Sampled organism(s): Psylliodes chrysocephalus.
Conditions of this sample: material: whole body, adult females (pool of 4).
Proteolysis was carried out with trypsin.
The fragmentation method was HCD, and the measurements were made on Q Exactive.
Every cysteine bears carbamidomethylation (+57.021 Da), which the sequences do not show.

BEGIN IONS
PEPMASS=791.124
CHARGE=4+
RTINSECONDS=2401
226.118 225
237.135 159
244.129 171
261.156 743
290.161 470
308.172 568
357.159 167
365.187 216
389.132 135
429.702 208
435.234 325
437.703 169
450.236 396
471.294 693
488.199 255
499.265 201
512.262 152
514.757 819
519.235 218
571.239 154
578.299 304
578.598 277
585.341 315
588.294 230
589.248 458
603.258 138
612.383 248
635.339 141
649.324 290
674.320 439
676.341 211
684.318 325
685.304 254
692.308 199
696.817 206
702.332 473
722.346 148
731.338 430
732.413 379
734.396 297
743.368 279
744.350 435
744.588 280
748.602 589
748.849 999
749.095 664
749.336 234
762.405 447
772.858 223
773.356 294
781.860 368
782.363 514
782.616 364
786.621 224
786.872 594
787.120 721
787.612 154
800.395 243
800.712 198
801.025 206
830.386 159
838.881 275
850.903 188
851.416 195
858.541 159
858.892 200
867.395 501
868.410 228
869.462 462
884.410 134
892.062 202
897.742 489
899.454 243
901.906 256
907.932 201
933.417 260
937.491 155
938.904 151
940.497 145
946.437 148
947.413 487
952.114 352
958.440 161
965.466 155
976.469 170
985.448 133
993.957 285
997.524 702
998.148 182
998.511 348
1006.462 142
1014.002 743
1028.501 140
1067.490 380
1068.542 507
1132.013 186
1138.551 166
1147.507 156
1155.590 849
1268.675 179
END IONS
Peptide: GLHGFHIHEFGDNTNGCISAGAHFNPLNK
Certainty: 99%
Elemental formula: C139H201N43O41S; Matched intensity: 64%; Bonds covered: 22 of 28; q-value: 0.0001; Source protein: Superoxide dismutase [Cu-Zn] (PSYICH_LOCUS7006, A0A9P0CWJ3); Species: Psylliodes chrysocephalus; Order taken from the database: G1-L2, G4-F5, G11-D12, S19-A20, P26-L27, N28-K29
Fragment ions: 244.129 y2-17, 261.156 y2, 290.161 b3-18, 308.172 b3, 435.234 y7^2+, 450.236 b8^2+, 471.294 y4, 499.265 y9^2+, 512.262 b5, 514.757 b9^2+, 578.299 y11^2+, 578.598 b16^3+, 585.341 y5, 588.294 b10^2+, 649.324 b6, 674.320 b12^2+, 731.338 b13^2+, 732.413 y6, 743.368 y14^2+, 748.602 y27^4+, 748.849 y27^4+ isotope, 749.095 y27^4+ 2nd isotope, 762.405 b7, 772.858 b14-18^2+, 773.356 b14-17^2+, 781.860 b14^2+, 782.363 b14^2+ isotope, 786.621 precursor-18^4+, 786.872 precursor-17^4+, 787.120 precursor-17^4+ isotope, 800.395 y15^2+, 838.881 b15^2+, 850.903 y16^2+, 858.892 b16-17^2+, 867.395 b16^2+, 869.462 y7, 897.742 b25^3+, 899.454 b8, 907.932 y17^2+, 938.904 b17-17^2+, 940.497 y8, 947.413 b17^2+, 952.114 y26^3+, 985.448 y19-17^2+, 993.957 y19^2+, 997.524 y9, 1028.501 b9, 1067.490 y20^2+, 1132.013 y21^2+, 1138.551 y11-17, 1155.590 y11, 1268.675 y12